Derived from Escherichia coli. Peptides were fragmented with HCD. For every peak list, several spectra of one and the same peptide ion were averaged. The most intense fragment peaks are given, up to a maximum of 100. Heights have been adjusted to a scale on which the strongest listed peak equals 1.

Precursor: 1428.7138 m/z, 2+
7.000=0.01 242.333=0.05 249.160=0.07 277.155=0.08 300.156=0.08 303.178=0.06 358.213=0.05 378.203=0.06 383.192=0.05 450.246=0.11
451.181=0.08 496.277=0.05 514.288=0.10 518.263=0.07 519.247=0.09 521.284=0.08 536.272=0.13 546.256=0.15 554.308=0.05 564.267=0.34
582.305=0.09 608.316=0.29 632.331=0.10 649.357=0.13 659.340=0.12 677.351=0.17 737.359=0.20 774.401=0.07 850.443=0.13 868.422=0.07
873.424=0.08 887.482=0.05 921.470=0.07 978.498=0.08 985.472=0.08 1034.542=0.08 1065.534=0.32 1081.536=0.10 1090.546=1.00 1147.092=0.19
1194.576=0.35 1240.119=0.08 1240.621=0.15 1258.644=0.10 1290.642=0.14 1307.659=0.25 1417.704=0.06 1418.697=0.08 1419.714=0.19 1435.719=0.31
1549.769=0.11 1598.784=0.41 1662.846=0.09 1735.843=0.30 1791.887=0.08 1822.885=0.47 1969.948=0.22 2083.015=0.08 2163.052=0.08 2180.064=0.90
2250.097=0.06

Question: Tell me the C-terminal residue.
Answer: Arginine, symbol R.

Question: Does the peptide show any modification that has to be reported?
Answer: No, none.

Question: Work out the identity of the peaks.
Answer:
303.18: y2
450.25: y3
521.28: y4
608.32: y5
737.36: y6
850.44: y7
978.50: y8
1065.53: y9
1194.58: y10
1307.66: y11
1435.72: y12
1598.78: y13
1735.84: y14
868.42: y14++
1822.89: y15
1969.95: y16
985.47: y16++
2083.02: y17
2180.06: y18
1090.55: y18++
1147.09: y19++
1240.12: y21++
1290.64: y22++
277.16: b2
378.20: b3
564.27: b5
677.35: b6
774.40: b7
887.48: b8
1258.64: b11
1549.77: b13
1662.85: b14
1791.89: b15
1417.70: y12-H2O
1418.70: y12-NH3
2163.05: y18-NH3
1081.54: y18-H2O++
546.26: b5-H2O
659.34: b6-H2O
249.16: a2
536.27: a5
649.36: a6
1419.71: p-H2O++
300.16: internal-GEI
358.21: internal-PLF
451.18: internal-YTGE
582.31: internal-PLFSH
1240.62: y21++ 13C

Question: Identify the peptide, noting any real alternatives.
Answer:
1. LYTGEIPLFSHYQIESQIESAFQR (99%)

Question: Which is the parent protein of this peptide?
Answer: Ribonuclease E (rne, P21513), residues 258 to 281.

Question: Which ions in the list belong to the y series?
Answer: y2, y3, y4, y5, y6, y7, y8, y9, y10, y11, y12, y13, y14, y15, y16, y17, y18, y19, y21 and y22.

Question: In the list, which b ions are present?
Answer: b2, b3, b5, b6, b7, b8, b11, b13, b14 and b15.